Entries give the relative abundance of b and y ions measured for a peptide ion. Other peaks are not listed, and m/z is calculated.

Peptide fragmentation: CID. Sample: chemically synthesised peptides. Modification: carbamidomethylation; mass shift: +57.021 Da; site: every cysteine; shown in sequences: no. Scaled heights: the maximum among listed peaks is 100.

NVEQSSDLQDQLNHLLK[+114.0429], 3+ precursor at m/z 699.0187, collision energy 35
214.119 (I=6.00) b2
261.156 (I=9.00) y1
343.161 (I=5.00) b3
374.240 (I=2.00) y2
471.220 (I=2.00) b4
487.324 (I=1.00) y3
547.801 (I=2.00) y8^2+
558.252 (I=2.00) b5
611.831 (I=2.00) y9^2+
624.383 (I=2.00) y4
668.373 (I=3.00) y10^2+
725.886 (I=2.00) y11^2+
738.426 (I=2.00) y5
760.311 (I=1.00) b7
769.402 (I=10.00) y12^2+
812.918 (I=35.01) y13^2+
851.510 (I=2.00) y6
861.408 (I=3.00) b15^2+
876.947 (I=17.00) y14^2+
917.950 (I=5.00) b16^2+
941.469 (I=100.00) y15^2+
979.568 (I=1.00) y7
991.003 (I=2.00) y16^2+
1094.595 (I=1.00) y8

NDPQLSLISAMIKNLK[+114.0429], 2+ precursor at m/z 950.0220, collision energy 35
374.240 (I=6.00) y2
455.188 (I=2.00) b4
488.283 (I=7.00) y3
509.789 (I=2.00) y8^2+
566.331 (I=2.00) y9^2+
568.273 (I=9.00) b5
616.378 (I=17.00) y4
622.873 (I=2.00) y10^2+
655.305 (I=5.00) b6
666.389 (I=3.00) y11^2+
706.384 (I=1.00) b13^2+
722.931 (I=3.00) y12^2+
729.462 (I=14.00) y5
763.406 (I=2.00) b14^2+
768.389 (I=8.00) b7
786.961 (I=5.00) y13^2+
819.948 (I=7.00) b15^2+
835.487 (I=100.00) y14^2+
860.502 (I=21.00) y6
881.473 (I=18.99) b8
893.001 (I=34.01) y15^2+
931.539 (I=56.98) y7
968.505 (I=4.00) b9
1018.571 (I=34.01) y8
1039.542 (I=6.00) b10
1131.655 (I=18.01) y9
1170.582 (I=7.00) b11
1244.740 (I=9.00) y10
1283.666 (I=8.00) b12
1331.771 (I=15.00) y11
1411.761 (I=1.00) b13
1444.856 (I=4.00) y12
1525.804 (I=4.00) b14
1638.888 (I=17.00) b15
1669.967 (I=1.00) y14

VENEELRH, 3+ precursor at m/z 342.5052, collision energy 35
156.077 (I=8.00) y1
213.135 (I=13.00) y3^2+
229.118 (I=18.99) b2
277.656 (I=2.00) y4^2+
312.178 (I=3.00) y2
399.199 (I=100.00) y6^2+
425.262 (I=5.00) y3
435.719 (I=3.00) b7^2+
463.720 (I=68.02) y7^2+
472.204 (I=2.00) b4
554.305 (I=4.00) y4
601.246 (I=2.00) b5

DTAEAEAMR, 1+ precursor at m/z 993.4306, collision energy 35
377.197 (I=7.00) y3
417.162 (I=2.00) b4
577.276 (I=22.00) y5
617.241 (I=3.00) b6
688.278 (I=4.00) b7
706.319 (I=1.00) y6
777.356 (I=3.00) y7
878.404 (I=100.00) y8

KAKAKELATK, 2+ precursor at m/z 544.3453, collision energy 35
200.139 (I=6.00) b2
248.160 (I=8.00) y2
319.198 (I=5.00) y3
328.234 (I=8.00) b3
328.708 (I=2.00) b6^2+
399.271 (I=3.00) b4
420.769 (I=3.00) b8^2+
432.282 (I=15.00) y4
444.779 (I=36.01) y8^2+
471.293 (I=34.01) b9^2+
480.298 (I=100.00) y9^2+
527.366 (I=29.00) b5
561.324 (I=13.00) y5
656.409 (I=12.00) b6
689.419 (I=14.00) y6
760.456 (I=34.01) y7
769.493 (I=6.00) b7
840.530 (I=18.01) b8
888.551 (I=24.00) y8
941.578 (I=27.00) b9
959.588 (I=38.99) y9